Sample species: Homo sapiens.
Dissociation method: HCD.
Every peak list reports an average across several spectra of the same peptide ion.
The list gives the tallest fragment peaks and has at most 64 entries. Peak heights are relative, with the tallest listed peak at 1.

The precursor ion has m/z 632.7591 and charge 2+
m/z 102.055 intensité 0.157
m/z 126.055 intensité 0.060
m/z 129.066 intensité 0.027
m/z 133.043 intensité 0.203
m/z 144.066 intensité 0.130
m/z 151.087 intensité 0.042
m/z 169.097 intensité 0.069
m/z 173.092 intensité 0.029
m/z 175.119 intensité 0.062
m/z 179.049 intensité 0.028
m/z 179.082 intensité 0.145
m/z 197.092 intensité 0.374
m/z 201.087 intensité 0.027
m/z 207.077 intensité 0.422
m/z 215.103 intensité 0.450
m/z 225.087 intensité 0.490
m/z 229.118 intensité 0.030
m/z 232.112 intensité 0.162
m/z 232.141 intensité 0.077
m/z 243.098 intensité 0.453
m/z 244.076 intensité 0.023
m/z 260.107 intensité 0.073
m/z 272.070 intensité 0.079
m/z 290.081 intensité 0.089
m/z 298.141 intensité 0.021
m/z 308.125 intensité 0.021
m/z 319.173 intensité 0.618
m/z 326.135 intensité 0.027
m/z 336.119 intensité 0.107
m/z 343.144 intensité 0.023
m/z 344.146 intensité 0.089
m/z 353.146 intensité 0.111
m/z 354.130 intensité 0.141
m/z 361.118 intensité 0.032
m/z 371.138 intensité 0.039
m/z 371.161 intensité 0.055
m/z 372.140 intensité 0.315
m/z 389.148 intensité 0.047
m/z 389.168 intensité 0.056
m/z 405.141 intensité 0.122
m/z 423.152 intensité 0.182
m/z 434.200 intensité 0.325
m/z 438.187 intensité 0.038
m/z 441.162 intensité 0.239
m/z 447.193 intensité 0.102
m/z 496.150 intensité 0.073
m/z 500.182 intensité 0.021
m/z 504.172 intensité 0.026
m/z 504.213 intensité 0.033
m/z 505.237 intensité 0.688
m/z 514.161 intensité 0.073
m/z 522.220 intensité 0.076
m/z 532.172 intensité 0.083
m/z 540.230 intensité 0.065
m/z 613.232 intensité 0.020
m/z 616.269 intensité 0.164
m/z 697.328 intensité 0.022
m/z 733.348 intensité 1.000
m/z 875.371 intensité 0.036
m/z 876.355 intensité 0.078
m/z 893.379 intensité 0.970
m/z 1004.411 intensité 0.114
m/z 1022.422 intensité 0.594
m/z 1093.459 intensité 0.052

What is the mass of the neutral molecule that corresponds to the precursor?
It is 1263.504 Da, since (m/z − 1.00728) × 2 gives that value.

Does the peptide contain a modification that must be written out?
Yes, report acetylation on the N-terminus and carbamidomethylation on C4.

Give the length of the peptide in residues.
11 residues long.

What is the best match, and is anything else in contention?
(ac)-EAEC(cam)VEADSGR - confident

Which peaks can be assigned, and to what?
{"y1+": 175.119, "y2+": 232.141, "y3+": 319.173, "y4+": 434.200, "y5+": 505.237, "y7+": 733.348, "y8+": 893.379, "y8++": 447.193, "y9+": 1022.422, "y10+": 1093.459, "b2+": 243.098, "b3+": 372.140, "b4+": 532.172, "y6-H2O+": 616.269, "y8-H2O+": 875.371, "y8-NH3+": 876.355, "y8-H2O++": 438.187, "y9-H2O+": 1004.411, "b2-H2O+": 225.087, "b3-H2O+": 354.130, "b4-H2O+": 514.161, "b5-H2O+": 613.232, "a1+": 144.066, "a2+": 215.103, "a3+": 344.146, "a4+": 504.172, "internal-AE-CO": 173.092, "internal-AE": 201.087, "internal-VE": 229.118, "internal-C(cam)V-CO": 232.112, "internal-C(cam)V": 260.107, "internal-EC(cam)-H2O": 272.070, "internal-EC(cam)": 290.081, "internal-AEC(cam)": 361.118, "internal-EC(cam)V-H2O": 371.138, "internal-EC(cam)V": 389.148, "imm. E": 102.055, "imm. C(cam)": 133.043}

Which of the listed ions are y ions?
y1, y2, y3, y4, y5, y7, y8, y9 and y10.

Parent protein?
Keratin, type II cuticular Hb3 (KRT83, P78385), residues 170 to 180 (shared; other genes: 3).